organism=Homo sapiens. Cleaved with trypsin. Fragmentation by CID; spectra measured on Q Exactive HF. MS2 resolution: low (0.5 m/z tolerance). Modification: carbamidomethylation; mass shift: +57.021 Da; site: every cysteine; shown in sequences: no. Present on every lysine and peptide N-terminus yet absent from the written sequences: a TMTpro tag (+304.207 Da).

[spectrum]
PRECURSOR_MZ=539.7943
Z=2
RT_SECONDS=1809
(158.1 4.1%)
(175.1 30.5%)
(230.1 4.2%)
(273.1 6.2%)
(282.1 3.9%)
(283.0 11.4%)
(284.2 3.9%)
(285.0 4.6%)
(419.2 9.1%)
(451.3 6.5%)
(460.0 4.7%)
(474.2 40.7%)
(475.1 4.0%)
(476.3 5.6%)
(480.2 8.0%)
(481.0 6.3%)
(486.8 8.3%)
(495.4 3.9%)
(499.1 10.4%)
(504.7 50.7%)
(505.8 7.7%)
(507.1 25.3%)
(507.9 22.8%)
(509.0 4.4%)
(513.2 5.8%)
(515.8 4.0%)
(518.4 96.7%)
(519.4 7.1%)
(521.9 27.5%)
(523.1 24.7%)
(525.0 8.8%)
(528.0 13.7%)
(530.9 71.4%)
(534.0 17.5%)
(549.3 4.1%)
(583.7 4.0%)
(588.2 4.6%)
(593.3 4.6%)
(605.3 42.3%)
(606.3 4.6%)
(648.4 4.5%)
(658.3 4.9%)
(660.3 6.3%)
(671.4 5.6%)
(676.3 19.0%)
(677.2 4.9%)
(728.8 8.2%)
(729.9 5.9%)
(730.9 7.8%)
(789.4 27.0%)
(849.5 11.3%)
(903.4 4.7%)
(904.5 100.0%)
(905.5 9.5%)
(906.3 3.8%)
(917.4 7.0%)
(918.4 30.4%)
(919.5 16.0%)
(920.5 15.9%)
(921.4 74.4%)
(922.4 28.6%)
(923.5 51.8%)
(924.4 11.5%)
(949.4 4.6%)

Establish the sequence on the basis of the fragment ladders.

The precursor has m/z 539.7943 and charge 2+, which gives a neutral mass of 1077.574 Da.

y series, reading in from the C-terminus, initial value water plus a proton (19.018):
y1 175.1: +156.1 = R
y? 474.2: +299.1 = possibly L/I + W
y? 660.3: +186.1 = possibly W, or A + D, or E + G, or S + V
Taking the last y ion from MH+ leaves 418.3 = N with the terminal +304.21

For the b series, read from the N-terminus and start from a proton (1.007):
b1 419.2: +418.2 = N with the terminal +304.21
b2 476.3: +57.1 = G
b3 605.3: +129.0 = E
b4 676.3: +71.0 = A
b5 789.4: +113.1 = L/I
b6 904.5: +115.1 = D
The whole peptide (MH+ - H2O) lies 156.1 above the last b ion, matching R

The matched peptide is NGEAIDR, calculated mass 1077.574 Da. Caveat: nothing in these steps tells L from I.

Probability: 95%
Fragment ions: 175.1 (y1 +R) | 474.2 (y4 +AID) | 660.3 (y6 +GE) | 419.2 (b1 +N) | 476.3 (b2 +G) | 605.3 (b3 +E) | 676.3 (b4 +A) | 789.4 (b5 +I) | 904.5 (b6 +D) | 158.1 (y1-NH3) | 273.1 (y2-NH3) | 588.2 (b3-NH3) | 658.3 (b4-H2O) | 530.9 (prec-H2O++) | 475.1 (y4 isotope) | 606.3 (b3 isotope) | 677.2 (b4 isotope) | 905.5 (b6 isotope)